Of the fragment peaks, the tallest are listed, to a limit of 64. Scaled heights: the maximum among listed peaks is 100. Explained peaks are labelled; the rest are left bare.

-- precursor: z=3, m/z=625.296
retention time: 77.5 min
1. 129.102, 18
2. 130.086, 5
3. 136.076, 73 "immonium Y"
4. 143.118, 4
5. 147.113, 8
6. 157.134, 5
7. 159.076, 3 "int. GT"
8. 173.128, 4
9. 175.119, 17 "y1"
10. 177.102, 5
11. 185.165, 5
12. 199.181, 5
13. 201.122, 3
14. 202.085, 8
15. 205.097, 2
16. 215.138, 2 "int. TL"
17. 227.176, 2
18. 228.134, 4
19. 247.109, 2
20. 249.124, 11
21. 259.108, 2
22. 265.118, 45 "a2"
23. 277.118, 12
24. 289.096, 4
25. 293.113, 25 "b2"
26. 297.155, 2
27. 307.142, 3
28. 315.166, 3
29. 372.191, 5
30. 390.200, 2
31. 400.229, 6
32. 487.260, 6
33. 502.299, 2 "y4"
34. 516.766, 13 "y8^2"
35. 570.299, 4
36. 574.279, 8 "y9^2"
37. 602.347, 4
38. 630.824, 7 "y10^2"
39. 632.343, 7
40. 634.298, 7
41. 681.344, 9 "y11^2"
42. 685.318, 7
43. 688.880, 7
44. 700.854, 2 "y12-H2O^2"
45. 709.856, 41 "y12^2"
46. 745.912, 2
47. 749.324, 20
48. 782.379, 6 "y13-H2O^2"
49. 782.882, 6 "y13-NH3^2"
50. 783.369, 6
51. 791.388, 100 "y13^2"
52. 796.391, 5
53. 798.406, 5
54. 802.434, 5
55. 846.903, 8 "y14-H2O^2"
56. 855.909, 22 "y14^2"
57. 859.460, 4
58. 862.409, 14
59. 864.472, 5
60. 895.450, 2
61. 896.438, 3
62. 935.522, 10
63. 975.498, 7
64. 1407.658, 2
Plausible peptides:
- YEYGTLDNMREVVER (near certain, 99%)
PTMs: none | Chemical formula: C80H124N22O28S | Theoretical neutral mass: 1872.8676 Da | Explained intensity: 60% | Bond coverage: 9 of 14 | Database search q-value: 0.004 | Protein's organism: Homo sapiens | Measured neutral mass: 1872.866 Da

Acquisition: enzyme=trypsin.